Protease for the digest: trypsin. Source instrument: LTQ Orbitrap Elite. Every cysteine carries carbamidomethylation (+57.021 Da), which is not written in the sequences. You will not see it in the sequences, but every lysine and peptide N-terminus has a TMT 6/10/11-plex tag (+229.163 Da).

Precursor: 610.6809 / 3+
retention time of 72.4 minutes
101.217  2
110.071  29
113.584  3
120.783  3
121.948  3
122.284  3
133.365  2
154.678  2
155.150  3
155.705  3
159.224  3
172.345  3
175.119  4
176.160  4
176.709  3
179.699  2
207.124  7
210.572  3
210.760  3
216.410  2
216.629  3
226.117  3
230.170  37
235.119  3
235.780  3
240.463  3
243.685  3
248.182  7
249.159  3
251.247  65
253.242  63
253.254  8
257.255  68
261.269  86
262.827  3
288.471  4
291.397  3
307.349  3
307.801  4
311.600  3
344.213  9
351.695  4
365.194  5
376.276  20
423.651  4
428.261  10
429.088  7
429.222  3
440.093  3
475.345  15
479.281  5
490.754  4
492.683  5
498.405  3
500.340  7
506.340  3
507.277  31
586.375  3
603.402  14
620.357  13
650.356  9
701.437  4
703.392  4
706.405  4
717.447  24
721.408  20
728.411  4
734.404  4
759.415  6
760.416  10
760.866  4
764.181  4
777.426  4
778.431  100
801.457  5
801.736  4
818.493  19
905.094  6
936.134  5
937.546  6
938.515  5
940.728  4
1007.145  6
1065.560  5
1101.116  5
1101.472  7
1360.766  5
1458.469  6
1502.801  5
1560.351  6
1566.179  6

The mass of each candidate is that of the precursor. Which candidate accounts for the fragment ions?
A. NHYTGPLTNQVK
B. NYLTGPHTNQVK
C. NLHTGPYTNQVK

Candidate B: NYLTGPHTNQVK.

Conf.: 99%
Matched peaks:
imm(H) 110.071
whole tag 230.170
b1 344.213
y1 376.276
y2 475.345
a2 479.281
b2 507.277
y3-NH3 586.375
y3 603.402
b3 620.357
b4-H2O 703.392
y4 717.447
b4 721.408
b5-H2O 760.416
b5 778.431
y5 818.493
y6-H2O 937.546